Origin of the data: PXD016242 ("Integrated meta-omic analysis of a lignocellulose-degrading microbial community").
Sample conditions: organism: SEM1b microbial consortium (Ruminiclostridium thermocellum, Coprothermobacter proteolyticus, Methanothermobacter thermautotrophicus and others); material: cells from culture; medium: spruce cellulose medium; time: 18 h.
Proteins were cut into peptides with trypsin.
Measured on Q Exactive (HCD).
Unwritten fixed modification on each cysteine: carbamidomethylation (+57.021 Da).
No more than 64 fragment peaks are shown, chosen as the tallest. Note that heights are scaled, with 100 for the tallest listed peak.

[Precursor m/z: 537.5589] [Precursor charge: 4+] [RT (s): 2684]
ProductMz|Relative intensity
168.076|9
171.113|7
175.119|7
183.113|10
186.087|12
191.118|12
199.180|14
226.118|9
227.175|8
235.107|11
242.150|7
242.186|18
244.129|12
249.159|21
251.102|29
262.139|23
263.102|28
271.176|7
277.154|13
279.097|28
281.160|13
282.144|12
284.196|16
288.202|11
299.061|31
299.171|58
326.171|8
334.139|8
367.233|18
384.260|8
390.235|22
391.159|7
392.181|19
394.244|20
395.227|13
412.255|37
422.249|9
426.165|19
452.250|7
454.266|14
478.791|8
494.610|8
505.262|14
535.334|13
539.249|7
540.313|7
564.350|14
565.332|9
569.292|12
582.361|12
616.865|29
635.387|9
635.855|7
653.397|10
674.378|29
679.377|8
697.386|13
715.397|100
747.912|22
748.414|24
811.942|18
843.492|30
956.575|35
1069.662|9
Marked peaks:
- 262.139: y2 +DK
- 390.235: y3 +K
- 505.262: y4 +D
- 715.397: y6 +PL
- 843.492: y7 +K
- 422.249: y7^2+
- 956.575: y8 +L
- 478.791: y8^2+
- 1069.662: y9 +I
- 535.334: y9^2+
- 616.865: y10^2+ +Y
- 674.378: y11^2+ +D
- 747.912: y12^2+ +F
- 811.942: y14^2+ +GA
- 186.087: b2 +QG
- 299.171: b3 +L
- 412.255: b4 +L
- 582.361: b6 +LG
- 653.397: b7 +A
- 244.129: y2-H2O
- 697.386: y6-H2O
- 168.076: b2-H2O
- 281.160: b3-H2O
- 282.144: b3-NH3
- 394.244: b4-H2O
- 395.227: b4-NH3
- 564.350: b6-H2O
- 565.332: b6-NH3
- 635.387: b7-H2O
- 271.176: a3
- 384.260: a4
- 171.113: internal GL
- 199.180: internal LL-CO
- 227.175: internal LL
- 235.107: internal FD-CO
- 242.150: internal LGA
- 242.186: internal LK
- 249.159: internal YI-CO
- 251.102: internal DY-CO
- 263.102: internal FD
- 277.154: internal YI
- 279.097: internal DY
- 284.196: internal GLL
- 326.171: internal PLD
- 334.139: internal AFD
- 391.159: internal GAFD
- 392.181: internal DYI
- 426.165: internal FDY
- 454.266: internal KPLD
- 539.249: internal FDYI
- 569.292: internal PLDKD
- 748.414: y12^2+ isotope
Suggested sequence: QGLLLGAFDYILKPLDKDK
Confidence: 0.99
Modifications: none
Monoisotopic mass: 2146.2038 Da
Error: +1.3 ppm
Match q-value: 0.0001
Protein match: Stage 0 sporulation protein A homolog (Cthe_3164, A3DK80)
Protein positions: 94-112
Protein's organism: Acetivibrio thermocellus
Order taken from the database: Q1-G2, P14-L15, D18-K19